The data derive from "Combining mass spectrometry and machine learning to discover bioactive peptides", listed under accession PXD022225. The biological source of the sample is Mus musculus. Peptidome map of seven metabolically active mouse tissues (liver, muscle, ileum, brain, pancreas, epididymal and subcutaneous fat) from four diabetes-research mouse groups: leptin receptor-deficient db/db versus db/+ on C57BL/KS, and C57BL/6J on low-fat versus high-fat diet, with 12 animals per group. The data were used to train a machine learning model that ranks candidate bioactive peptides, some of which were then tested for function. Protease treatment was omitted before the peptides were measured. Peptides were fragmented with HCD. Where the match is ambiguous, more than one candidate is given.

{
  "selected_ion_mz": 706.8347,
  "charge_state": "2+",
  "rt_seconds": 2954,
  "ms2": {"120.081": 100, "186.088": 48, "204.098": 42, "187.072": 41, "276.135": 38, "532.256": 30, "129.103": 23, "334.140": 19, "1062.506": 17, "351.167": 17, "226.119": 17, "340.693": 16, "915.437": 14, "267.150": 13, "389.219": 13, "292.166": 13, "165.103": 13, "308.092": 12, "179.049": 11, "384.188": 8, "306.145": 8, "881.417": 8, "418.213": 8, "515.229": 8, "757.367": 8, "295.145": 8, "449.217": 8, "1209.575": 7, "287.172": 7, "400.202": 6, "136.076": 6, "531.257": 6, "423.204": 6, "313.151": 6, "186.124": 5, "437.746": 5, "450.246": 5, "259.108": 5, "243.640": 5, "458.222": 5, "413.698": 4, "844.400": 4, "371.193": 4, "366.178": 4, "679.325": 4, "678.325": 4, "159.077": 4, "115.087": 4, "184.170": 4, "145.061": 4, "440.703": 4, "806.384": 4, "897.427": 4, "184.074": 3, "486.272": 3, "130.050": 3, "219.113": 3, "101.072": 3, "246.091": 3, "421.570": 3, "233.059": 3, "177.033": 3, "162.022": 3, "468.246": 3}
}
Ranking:
1) TGKMNPQSAFFQG - firm
Molecular formula: C62H93N17O19S
Theoretical neutral mass: 1411.6554 Da
Error: -0.4 ppm
Matched intensity: 74%
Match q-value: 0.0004
Source protein: Sterol carrier protein 2 (Scp2, P32020)
Location: 509-521
Organism: Mus musculus
Neutral mass: 1411.655 Da
Fragment assignments: {"Q immonium": 101.072, "F immonium": 120.081, "b2": 159.077, "y2-H2O": 186.088, "GK internal": 186.124, "y2-NH3": 187.072, "y2": 204.098, "AF internal": 219.113, "PQ internal": 226.119, "MN internal": 246.091, "FF-CO internal": 267.150, "FQ internal": 276.135, "b3": 287.172, "FF internal": 295.145, "SAF internal": 306.145, "PQS internal": 313.151, "y3-NH3": 334.140, "y3": 351.167, "PQSA internal": 384.188, "b4-H2O": 400.202, "b8-H2O 2+": 413.698, "b4": 418.213, "FFQ internal": 423.204, "b9-H2O 2+": 449.217, "b9 2+": 458.222, "b5-NH3": 515.229, "PQSAF internal": 531.257, "b5": 532.256, "PQSAFF internal": 678.325, "b7": 757.367, "b8": 844.400, "y8": 881.417, "b9-H2O": 897.427, "b9": 915.437, "b10": 1062.506, "b11": 1209.575}